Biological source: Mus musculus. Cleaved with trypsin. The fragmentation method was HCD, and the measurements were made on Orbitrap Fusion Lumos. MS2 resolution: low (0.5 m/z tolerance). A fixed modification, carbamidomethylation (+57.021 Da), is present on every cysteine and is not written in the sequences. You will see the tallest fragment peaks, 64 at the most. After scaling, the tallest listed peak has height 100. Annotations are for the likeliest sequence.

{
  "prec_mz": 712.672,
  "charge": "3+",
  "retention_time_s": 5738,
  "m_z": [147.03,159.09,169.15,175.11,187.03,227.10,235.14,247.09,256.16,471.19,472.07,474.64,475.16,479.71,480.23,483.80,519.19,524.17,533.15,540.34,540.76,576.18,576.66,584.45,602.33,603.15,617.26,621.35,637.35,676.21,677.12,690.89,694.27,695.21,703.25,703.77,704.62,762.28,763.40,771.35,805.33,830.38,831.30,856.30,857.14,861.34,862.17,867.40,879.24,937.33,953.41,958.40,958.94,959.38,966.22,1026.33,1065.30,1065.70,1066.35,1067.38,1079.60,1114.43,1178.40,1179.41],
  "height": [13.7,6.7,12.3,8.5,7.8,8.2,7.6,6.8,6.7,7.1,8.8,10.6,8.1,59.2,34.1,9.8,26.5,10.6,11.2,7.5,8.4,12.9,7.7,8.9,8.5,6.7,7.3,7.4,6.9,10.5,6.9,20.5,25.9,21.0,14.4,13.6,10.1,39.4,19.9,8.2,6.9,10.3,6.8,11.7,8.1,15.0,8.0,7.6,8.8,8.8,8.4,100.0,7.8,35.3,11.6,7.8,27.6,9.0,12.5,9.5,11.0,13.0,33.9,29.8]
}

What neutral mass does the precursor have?
The expression (m/z − 1.00728) × 3 evaluates to 2134.994 Da.

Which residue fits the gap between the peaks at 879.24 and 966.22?
The gap comes to 86.98. The residue that fits is serine (S), residue mass 87.03.

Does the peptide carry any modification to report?
Yes - oxidation on M5 and oxidation on M7.

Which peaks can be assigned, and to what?
147.03 = y1, 519.19 = y4, 762.28 = y7, 861.34 = y8, 958.40 = y9, 479.71 = y9(2+), 703.25 = y13(2+), 187.03 = b3(2+), 617.26 = b5, 879.24 = b7, 966.22 = b8, 483.80 = b8(2+), 1065.30 = b9, 533.15 = b9(2+), 1178.40 = b10, 576.66 = y11-H2O(2+), 524.17 = b9-H2O(2+), 763.40 = y7+i, 1179.41 = b10+i

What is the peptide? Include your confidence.
KDEPM(ox)DM(ox)SVIPVGGEPFQK
ID confidence: 99%

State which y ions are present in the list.
y1, y4, y7, y8, y9 and y13.